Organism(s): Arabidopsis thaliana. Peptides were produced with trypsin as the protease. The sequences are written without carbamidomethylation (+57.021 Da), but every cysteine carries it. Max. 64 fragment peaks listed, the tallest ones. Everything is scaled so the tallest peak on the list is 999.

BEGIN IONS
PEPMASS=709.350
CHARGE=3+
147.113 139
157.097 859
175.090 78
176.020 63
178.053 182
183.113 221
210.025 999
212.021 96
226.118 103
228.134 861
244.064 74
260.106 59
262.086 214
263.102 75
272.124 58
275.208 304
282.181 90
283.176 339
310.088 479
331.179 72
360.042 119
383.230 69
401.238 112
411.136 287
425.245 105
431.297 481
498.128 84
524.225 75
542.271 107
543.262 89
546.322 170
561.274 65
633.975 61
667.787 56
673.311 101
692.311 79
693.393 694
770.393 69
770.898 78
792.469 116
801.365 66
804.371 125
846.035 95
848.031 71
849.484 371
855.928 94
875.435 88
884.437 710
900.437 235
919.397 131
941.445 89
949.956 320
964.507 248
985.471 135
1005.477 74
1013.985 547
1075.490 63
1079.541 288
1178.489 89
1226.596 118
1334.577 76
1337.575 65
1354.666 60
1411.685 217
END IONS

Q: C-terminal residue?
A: Lysine, symbol K.

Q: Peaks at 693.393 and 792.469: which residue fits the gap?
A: Between the peaks lies a gap of 99.076, matching valine (V), for which the residue mass is 99.068.

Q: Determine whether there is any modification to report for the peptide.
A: No, nothing to report.

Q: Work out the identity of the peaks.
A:
| m/z | ion |
|---|---|
| 228.134 | b3 |
| 157.097 | b2 |
| 884.437 | y18^2 |
| 693.393 | y6 |
| 1013.985 | y21^2 |
| 431.297 | y4 |
| 849.484 | y8 |
| 949.956 | y19^2 |
| 275.208 | y2 |
| 1079.541 | y10 |
| 964.507 | y9 |
| 900.437 | b11 |
| 1411.685 | y14 |
| 546.322 | y5 |
| 147.113 | y1 |
| 985.471 | y20^2 |
| 1226.596 | y11 |
| 792.469 | y7 |
| 425.245 | y8^2 |
| 855.928 | y17^2 |
| 941.445 | y19-17^2 |
| 875.435 | y18-18^2 |
| 770.898 | y15^2 iso1 |
| 1334.577 | b15 |
| 263.102 | internal-FD |
| 1005.477 | y21-17^2 |
| 770.393 | y15^2 |
| 1354.666 | y13 |
| 260.106 | internal-GAM |
| 272.124 | internal-DGV |
| 667.787 | b15^2 |

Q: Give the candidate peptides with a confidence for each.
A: VGAMGGNKGGAFDDGVFDGVKK [0.99]

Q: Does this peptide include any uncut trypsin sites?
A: 2 (after K8 and K21).

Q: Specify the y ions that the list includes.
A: y1, y2, y4, y5, y6, y7, y8, y9, y10, y11, y13, y14, y15, y17, y18, y19, y20 and y21.

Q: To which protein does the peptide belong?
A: Myrosinase-binding protein 2 (MBP2, Q9M5W9), residues 5 to 26; it is shared, with other genes numbering 5.

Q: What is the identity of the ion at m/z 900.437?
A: m/z 900.437 corresponds to b11, i.e. the first 11 residues (VGAMGGNKGGA), charge 1+.